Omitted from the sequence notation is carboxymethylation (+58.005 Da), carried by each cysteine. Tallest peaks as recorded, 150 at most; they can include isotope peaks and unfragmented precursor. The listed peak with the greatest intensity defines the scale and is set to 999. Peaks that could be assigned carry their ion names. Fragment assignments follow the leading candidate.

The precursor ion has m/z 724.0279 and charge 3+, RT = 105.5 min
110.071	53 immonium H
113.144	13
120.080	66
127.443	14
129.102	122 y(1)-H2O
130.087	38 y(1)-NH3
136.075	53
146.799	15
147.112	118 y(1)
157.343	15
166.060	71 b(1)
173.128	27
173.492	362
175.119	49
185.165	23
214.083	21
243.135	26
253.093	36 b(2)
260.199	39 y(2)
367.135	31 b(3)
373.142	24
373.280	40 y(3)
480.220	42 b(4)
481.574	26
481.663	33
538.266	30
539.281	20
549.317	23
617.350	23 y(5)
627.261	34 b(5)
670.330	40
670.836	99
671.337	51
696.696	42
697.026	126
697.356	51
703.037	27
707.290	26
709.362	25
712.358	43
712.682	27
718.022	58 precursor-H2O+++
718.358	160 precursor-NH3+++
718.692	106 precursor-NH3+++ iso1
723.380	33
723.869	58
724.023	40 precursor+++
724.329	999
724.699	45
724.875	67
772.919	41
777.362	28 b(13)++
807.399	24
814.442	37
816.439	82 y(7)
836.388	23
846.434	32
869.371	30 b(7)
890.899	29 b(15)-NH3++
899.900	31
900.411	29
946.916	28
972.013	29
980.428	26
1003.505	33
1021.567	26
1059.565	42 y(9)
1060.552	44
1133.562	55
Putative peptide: [+27.9949]-HSNLM[+15.9949]LEELDKAQEDILK [more likely than not, 80%]; or anything else [less likely, 20%]
Measured neutral mass: 2169.062 Da

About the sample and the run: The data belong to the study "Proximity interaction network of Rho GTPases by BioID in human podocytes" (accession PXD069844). Material from Homo sapiens was analysed. Sample conditions: material: immortalized podocytes, streptavidin pulldown; treatment: BioID bait Cdc42; genotype: wild type. Protein cleavage by trypsin. Measurements were performed with Orbitrap Fusion as the instrument.